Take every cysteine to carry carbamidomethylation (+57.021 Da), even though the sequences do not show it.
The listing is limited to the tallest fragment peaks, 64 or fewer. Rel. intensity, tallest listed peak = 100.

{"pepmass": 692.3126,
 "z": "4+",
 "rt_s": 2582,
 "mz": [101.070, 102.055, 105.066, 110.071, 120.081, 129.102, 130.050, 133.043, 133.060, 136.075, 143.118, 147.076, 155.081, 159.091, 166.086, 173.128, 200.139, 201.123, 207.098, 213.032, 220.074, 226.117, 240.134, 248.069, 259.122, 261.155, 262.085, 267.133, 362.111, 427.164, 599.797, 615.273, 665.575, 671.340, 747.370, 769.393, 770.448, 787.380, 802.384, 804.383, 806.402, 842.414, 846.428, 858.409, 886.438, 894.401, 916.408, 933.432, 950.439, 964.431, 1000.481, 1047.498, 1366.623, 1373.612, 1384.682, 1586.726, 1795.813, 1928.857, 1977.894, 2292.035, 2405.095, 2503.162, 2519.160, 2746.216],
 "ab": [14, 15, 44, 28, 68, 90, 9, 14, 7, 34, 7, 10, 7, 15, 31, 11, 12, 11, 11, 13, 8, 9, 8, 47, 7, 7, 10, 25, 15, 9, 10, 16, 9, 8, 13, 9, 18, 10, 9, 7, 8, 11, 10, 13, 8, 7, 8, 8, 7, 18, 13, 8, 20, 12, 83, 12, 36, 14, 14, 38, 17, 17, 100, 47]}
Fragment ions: [(166.086, "y1"), (267.133, "y2"), (427.164, "y3"), (599.797, "y10++"), (1586.726, "y14"), (1977.894, "y17"), (2292.035, "y20"), (2405.095, "y21"), (802.384, "y21+++"), (2519.160, "y22"), (248.069, "b2"), (362.111, "b3"), (1366.623, "y12-H2O"), (220.074, "a2"), (102.055, "immonium E"), (120.081, "immonium F"), (133.043, "immonium C(cam)")]
Leading candidate: SCNLGEKFDETTADGRKTETVCTF (0.90)
PTMs: only the fixed ones; Formula: C114H180N32O44S2; Intensity explained: 37%; Species: Mus musculus; Measured neutral mass: 2765.221 Da

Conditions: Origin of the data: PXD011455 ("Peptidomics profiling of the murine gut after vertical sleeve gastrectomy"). Sample organism: Mus musculus. Experimental condition: extract: 80% acetonitrile supernatant, HLB solid phase extraction, reduced and alkylated peptides. Measurement was carried out with no protease digestion. Spectra were acquired on Q Exactive.